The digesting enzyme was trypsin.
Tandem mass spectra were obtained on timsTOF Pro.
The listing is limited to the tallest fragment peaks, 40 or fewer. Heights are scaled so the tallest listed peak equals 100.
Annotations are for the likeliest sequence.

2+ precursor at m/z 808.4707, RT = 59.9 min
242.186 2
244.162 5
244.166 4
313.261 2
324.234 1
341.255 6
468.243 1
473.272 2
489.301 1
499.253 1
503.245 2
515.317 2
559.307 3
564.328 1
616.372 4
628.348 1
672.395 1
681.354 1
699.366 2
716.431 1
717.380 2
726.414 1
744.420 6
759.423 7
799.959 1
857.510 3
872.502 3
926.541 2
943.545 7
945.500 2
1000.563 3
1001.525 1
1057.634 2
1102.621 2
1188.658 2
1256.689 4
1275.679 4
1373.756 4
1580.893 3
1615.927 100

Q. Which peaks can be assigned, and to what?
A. 244.17 (y2 +PK), 559.31 (y5 +SEV), 672.40 (y6 +L), 759.42 (y7 +S), 872.50 (y8 +L), 943.55 (y9 +A), 1000.56 (y10 +G), 1188.66 (y12 +ST), 1275.68 (y13 +S), 242.19 (b2 +KI), 341.26 (b3 +V), 515.32 (b5 +SS), 616.37 (b6 +T), 744.42 (b8 +GA), 857.51 (b9 +L), 1057.63 (b11 +SL), 324.23 (b3-NH3), 726.41 (b8-H2O), 926.54 (b10-H2O), 564.33 (b12-NH3^2+), 1256.69 (b13-NH3), 628.35 (b13-H2O^2+), 313.26 (a3), 716.43 (a8), 799.96 (precursor-NH3^2+), 1615.93 (precursor)

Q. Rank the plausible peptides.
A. KIVSSTGALSLSEVPK - 0.99

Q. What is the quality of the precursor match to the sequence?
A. m/z calculated: 808.4669. Resulting error: +4.7 ppm.

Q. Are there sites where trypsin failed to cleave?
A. The peptide has 1, after K1.